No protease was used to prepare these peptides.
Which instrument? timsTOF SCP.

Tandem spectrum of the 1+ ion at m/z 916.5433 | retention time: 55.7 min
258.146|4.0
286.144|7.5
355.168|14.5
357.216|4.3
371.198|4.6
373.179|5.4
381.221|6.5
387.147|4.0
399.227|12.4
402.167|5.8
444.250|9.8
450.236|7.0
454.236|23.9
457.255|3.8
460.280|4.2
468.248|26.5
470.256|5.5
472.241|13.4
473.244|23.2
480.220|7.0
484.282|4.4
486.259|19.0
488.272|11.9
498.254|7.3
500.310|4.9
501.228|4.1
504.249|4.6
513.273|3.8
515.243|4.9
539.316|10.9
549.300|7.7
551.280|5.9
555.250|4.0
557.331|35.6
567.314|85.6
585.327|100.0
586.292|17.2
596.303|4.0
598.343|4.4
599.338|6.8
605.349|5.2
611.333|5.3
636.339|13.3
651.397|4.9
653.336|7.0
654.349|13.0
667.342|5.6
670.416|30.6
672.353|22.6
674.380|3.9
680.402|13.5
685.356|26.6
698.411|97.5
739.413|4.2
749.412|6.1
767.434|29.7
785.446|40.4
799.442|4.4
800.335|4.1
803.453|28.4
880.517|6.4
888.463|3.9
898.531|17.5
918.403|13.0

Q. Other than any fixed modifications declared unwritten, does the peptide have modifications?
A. Nope.

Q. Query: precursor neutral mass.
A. Take the m/z, subtract 1.00728, multiply what remains by 1, and you get 915.536 Da.

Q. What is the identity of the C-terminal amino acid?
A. Leucine or isoleucine (L/I)

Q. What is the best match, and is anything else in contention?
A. IPTSSVLSL
Conf.: 99%
Other contenders: n/a

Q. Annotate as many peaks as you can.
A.
286.144: internal-PTS
373.179: internal-PTSS
381.221: b4-H2O
399.227: b4
468.248: b5-H2O
472.241: internal-PTSSV
486.259: b5
500.310: y5-H2O
557.331: a6
567.314: b6-H2O
585.327: b6
605.349: y6
670.416: a7
680.402: b7-H2O
698.411: b7
767.434: b8-H2O
785.446: b8
803.453: y8
898.531: p-H2O

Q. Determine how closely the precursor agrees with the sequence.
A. Against the calculated m/z of 916.5350, the error is +9.1 ppm.

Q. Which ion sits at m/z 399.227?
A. The annotation at m/z 399.227 is b4, which stands for the first 4 residues (IPTS), charge 1+.

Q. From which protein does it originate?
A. Protein transport protein Sec16A (SEC16A, O15027), residues 888 to 896.